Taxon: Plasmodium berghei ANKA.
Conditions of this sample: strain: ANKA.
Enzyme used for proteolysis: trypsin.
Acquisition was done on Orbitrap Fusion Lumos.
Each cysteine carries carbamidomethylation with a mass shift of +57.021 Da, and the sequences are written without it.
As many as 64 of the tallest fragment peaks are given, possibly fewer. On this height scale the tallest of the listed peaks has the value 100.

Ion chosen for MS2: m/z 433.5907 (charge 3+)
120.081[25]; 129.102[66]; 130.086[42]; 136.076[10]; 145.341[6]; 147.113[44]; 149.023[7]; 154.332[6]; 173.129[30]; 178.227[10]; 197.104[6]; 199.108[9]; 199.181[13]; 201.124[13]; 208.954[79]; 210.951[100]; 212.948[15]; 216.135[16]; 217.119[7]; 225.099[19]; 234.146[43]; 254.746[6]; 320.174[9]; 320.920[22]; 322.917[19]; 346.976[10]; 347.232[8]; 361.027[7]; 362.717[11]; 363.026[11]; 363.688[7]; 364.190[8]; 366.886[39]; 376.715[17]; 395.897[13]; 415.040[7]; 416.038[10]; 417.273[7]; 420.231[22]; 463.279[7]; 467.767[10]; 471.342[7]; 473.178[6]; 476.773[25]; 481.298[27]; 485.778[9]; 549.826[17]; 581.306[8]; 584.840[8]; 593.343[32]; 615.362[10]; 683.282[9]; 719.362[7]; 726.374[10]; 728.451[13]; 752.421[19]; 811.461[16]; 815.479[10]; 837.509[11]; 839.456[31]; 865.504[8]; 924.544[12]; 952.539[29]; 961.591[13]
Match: LSHFRPTIISK (very high)
Modifications: none
Formula: C60H99N17O15
Calculated mass: 1297.7507 Da
Intensity explained: 51%
Bond coverage: 7 of 10
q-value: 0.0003
Protein's organism: Plasmodium berghei
Stretches of unproven order: F4-T7
Fragment assignments: Imm-F 120.081, y1-H2O+ 129.102, y1-NH3+ 130.086, y1+ 147.113, a2+ 173.129, b2+ 201.124, y2-H2O+ 216.135, y2-NH3+ 217.119, y2+ 234.146, b3-H2O+ 320.174, y3+ 347.232, y9+++ 366.886, y10+++ 395.897, b7++ 420.231, b8-H2O++ 467.767, b8++ 476.773, y8++ 481.298, y9++ 549.826, y10++ 593.343, a7+ 811.461, b7+ 839.456, a8+ 924.544, b8+ 952.539, y8+ 961.591